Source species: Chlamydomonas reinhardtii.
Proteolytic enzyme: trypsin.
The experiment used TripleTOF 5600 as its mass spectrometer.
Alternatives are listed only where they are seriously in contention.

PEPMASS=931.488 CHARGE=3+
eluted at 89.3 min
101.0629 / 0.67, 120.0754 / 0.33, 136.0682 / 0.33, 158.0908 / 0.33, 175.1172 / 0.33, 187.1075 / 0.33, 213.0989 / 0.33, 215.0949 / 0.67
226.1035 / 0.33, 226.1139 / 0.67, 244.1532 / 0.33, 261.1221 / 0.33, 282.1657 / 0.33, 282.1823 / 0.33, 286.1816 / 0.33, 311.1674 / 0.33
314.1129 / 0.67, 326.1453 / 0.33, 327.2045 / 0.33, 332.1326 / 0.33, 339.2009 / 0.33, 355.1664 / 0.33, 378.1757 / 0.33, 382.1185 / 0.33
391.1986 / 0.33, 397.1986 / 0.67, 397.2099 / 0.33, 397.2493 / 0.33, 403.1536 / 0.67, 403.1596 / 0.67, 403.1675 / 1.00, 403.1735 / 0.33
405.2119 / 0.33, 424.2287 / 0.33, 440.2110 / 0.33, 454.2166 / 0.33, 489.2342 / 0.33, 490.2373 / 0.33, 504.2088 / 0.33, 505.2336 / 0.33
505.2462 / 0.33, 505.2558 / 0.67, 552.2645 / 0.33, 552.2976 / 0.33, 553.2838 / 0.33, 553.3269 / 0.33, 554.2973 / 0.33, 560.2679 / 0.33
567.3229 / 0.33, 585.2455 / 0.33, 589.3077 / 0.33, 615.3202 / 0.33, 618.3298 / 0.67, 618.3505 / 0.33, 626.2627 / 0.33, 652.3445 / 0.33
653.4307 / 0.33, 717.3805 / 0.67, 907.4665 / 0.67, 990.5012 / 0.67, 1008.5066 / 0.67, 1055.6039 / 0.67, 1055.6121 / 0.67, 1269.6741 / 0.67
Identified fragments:
391.1986  y3 +M[Oxidation]PK
505.2462  y4 +N
618.3298  y5 +L
1055.6039  y9
1269.6741  y11 +VD
261.1221  b2 +YP
560.2679  b5 +LAD
907.4665  b8 +YAL
1008.5066  b9 +T
327.2045  y3-64
990.5012  b9-18
First choice: YPLADYALTPSM[Oxidation]AIVDPQLVLNM[Oxidation]PK
Probability correct: 0.90
Modifications: oxidation on M12 and oxidation on M23
Monoisotopic mass: 2791.4176 Da
Backbone bonds with an ion: 9 of 24
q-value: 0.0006
Neutral mass: 2791.442 Da
Order taken from the database: Y1-P2, L3-D5, Y6-L8, P10-I14, V15-D16, P17-V20, M23-K25